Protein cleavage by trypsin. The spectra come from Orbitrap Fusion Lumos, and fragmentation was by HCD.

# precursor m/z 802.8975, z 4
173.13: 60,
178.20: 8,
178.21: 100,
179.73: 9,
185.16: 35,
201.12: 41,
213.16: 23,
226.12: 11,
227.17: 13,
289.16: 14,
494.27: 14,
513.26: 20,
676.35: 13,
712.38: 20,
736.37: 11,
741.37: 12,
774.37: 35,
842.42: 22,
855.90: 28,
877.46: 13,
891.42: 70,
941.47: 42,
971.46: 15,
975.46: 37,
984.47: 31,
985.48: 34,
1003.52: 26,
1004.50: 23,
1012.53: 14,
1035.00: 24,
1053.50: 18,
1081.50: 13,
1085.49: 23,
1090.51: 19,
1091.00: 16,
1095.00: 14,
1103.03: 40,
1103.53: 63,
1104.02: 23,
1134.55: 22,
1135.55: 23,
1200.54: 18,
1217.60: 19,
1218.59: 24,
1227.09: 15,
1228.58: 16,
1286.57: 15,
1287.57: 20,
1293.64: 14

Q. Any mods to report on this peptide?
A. Yes, it has carbamidomethylation on C18 and a diglycine remnant of ubiquitin on K20.

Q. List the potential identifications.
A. VLTAEELNAAQTSVAYGC(cam)IK(gg)YADLSHNR - 99%

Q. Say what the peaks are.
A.
185.16,a_2
213.16,b_2
289.16,y_2
513.26,y_4
741.37,y_6
774.37,y_12^2
855.90,y_13^2
891.42,y_14^2
975.46,y_8
984.47,y_16^2
1012.53,b_10
1035.00,y_17^2
1090.51,y_18-NH3^2
1134.55,y_19^2
1217.60,y_9
1218.59,y_21-NH3^2
1227.09,y_21^2